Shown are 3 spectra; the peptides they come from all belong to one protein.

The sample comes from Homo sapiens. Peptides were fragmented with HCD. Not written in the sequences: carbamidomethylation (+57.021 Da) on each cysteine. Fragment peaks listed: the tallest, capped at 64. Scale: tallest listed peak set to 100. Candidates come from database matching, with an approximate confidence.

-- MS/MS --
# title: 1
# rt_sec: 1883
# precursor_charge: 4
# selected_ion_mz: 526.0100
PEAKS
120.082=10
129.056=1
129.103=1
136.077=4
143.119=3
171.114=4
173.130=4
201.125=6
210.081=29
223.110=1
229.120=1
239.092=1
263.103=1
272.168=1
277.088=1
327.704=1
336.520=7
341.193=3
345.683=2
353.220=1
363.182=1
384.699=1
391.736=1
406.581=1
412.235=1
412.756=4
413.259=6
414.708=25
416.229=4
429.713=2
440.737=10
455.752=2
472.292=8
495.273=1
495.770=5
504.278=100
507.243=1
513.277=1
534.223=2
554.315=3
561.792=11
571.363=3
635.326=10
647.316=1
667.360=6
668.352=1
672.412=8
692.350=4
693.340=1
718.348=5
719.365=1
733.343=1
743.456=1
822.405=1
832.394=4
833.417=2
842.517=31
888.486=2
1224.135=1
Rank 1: M(+15.99)EKELANFDPSRPGPPSGR (confidence 99%)
Peak identities:
120.082 immonium F
263.103 int(FD)
277.088 b2
336.520 y10+++
412.235 y8++
416.229 y4
455.752 y9++
495.273 y5-H2O
495.770 y10-NH3++
504.278 y10++
513.277 y5
534.223 b4
561.792 y11++
635.326 y12++
647.316 b5
667.360 y7
692.350 y13++
718.348 b6
832.394 b7

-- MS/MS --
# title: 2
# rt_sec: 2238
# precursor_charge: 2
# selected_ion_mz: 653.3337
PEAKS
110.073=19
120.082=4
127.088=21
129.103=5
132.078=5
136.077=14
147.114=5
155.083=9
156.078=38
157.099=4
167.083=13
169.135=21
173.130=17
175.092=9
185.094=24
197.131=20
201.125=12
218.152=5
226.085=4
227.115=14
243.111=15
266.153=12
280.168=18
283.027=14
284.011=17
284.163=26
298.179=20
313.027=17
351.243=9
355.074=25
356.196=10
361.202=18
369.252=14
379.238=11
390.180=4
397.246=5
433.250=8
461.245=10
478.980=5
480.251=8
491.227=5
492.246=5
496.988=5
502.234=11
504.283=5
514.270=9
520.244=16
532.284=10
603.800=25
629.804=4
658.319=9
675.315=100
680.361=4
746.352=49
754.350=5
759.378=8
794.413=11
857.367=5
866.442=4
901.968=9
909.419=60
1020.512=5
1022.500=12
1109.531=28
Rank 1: VPSIYAPSTYAH (confidence 99%)
Peak identities:
110.073 immonium H
136.077 immonium Y
156.078 y1
157.099 int(PS-CO)
167.083 int(PS-H2O)
169.135 a2
173.130 int(SI-CO)
185.094 int(PS)
197.131 b2
201.125 int(SI)
227.115 y2
266.153 b3-H2O
280.168 int(PSI-H2O)
284.163 b3
298.179 int(PSI)
369.252 a4
379.238 b4-H2O
390.180 y3
397.246 b4
461.245 int(PSIY)
491.227 y4
520.244 int(PSTYA)
532.284 int(PSIYA)
603.800 y11++
675.315 y6
746.352 y7
909.419 y8
1022.500 y9
1109.531 y10

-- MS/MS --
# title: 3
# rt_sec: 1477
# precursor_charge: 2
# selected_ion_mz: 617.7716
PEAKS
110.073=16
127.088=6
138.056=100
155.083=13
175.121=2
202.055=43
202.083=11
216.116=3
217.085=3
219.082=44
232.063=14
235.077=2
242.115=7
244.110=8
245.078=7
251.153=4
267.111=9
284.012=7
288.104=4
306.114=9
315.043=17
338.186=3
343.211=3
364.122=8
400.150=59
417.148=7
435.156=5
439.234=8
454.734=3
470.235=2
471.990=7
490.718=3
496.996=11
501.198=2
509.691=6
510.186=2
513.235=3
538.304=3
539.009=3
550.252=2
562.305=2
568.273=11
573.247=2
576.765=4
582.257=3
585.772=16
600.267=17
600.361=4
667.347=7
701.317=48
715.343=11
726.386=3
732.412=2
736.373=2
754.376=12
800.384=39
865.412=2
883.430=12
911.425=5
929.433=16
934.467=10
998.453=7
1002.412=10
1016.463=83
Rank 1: AM(+15.99)SEVTSLHED (confidence 99%)
Peak identities:
110.073 immonium H
155.083 b2-CH4SO
217.085 int(SE)
219.082 b2
235.077 int(M(+15.99)S)
242.115 b3-CH4SO
245.078 y2-H2O
251.153 int(LH)
267.111 int(HE)
288.104 b3-H2O
306.114 b3
338.186 int(SLH)
364.122 int(M(+15.99)SE)
400.150 y3
417.148 b4-H2O
435.156 b4
439.234 int(TSLH)
513.235 y4
550.252 y10-CH4SO++
573.247 y10-H2O++
582.257 y10++
585.772 precursor-CH4SO++
600.267 y5
701.317 y6
800.384 y7
911.425 y8-H2O
929.433 y8
998.453 y9-H2O
1016.463 y9

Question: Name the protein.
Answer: Lipolysis-stimulated lipoprotein receptor (LSR, Q86X29).

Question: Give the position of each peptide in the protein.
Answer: VPSIYAPSTYAH (319-330), MEKELANFDPSRPGPPSGR (408-426), AMSEVTSLHED (430-440).

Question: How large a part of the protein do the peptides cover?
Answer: covered=42; length=649 residues; coverage=6%